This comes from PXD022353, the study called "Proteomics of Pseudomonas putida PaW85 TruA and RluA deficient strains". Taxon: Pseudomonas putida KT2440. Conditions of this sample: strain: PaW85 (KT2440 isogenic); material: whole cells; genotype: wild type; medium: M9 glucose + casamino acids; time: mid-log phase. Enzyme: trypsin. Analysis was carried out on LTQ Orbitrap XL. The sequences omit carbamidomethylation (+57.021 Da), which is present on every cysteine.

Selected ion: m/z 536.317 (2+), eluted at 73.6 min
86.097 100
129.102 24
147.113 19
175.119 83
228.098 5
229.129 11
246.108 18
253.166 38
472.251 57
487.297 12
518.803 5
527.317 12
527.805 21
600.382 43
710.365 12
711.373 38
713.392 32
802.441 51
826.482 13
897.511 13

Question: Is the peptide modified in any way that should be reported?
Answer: Negative.

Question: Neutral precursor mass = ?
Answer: The m/z less the proton mass (1.00728), all multiplied by 2, is 1070.619 Da.

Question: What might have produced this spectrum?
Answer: LRSDIGALAR (confidence 99%)

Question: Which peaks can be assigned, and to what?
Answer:
175.119,y1+
487.297,y5+
600.382,y6+
802.441,y8+
472.251,b4+
713.392,b7+
826.482,b8+
897.511,b9+
229.129,y2-NH3+
253.166,b2-NH3+
527.317,precursor-H2O++
527.805,precursor-NH3++
86.097,imm(L/I)